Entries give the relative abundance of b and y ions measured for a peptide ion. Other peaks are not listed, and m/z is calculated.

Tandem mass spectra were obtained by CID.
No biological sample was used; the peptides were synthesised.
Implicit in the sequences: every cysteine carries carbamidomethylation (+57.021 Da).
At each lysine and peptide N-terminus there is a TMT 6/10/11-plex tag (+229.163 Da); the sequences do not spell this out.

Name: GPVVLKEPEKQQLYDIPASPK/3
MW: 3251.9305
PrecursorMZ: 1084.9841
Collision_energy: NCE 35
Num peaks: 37
376.276 5 y1
473.328 20 y2
483.313 2 b3
526.865 1 b6++
560.361 7 y3
582.381 4 b4
591.387 2 b7++
631.398 1 y4
695.465 2 b5
704.434 3 b9++
728.450 37 y5
841.534 27 y6
883.063 7 b10++
923.546 8 y12++
947.092 8 b11++
956.561 4 y7
1011.122 15 b12++
1036.593 13 y14++
1052.723 24 b6
1067.664 13 b13++
1101.115 1 y15++
1119.625 6 y8
1149.195 6 b14++
1181.766 11 b7
1206.709 100 b15++
1232.709 5 y9
1263.251 53 b16++
1279.744 5 y16++
1311.777 2 b17++
1336.286 5 y17++
1347.296 5 b18++
1360.767 2 y10
1385.820 1 y18++
1390.812 8 b19++
1407.861 5 b9
1439.338 1 b20++
1483.880 2 y20++

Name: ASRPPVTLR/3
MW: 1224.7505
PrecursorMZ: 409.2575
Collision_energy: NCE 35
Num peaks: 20
175.119 42 y1
195.129 2 y3++
272.674 100 b3++
288.203 6 y2
293.190 17 y5++
301.207 20 b1
321.200 3 b4++
341.716 79 y6++
369.727 4 b5++
388.239 36 b2
389.251 77 y3
419.767 13 y7++
463.283 8 y8++
469.785 64 b7++
488.319 18 y4
526.327 85 b8++
544.340 20 b3
585.372 49 y5
682.425 76 y6
938.562 4 b7

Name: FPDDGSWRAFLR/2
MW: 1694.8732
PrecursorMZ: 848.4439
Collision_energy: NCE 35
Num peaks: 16
288.203 7 y2
377.239 17 b1
496.775 3 y8++
506.309 3 y4
554.288 7 y9++
589.318 52 b3
595.793 3 b8++
660.328 8 y11++
704.345 100 b4
761.367 13 b5
935.521 2 y7
992.542 82 y8
1107.569 30 y9
1190.579 3 b8
1319.649 7 y11
1521.769 7 b11

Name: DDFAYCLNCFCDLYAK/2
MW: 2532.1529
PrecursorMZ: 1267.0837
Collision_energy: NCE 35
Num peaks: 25
376.276 16 y1
447.313 28 y2
460.224 63 b2
607.292 41 b3
610.376 31 y3
678.330 65 b4
723.460 100 y4
838.487 19 y5
841.393 62 b5
998.518 33 y6
1001.424 49 b6
1114.508 40 b7
1145.586 35 y7
1228.551 40 b8
1305.617 37 y8
1388.581 19 b9
1419.660 63 y9
1532.744 35 y10
1535.650 16 b10
1692.775 54 y11
1695.680 9 b11
1810.707 72 b12
1855.838 33 y12
1923.791 17 b13
1926.875 16 y13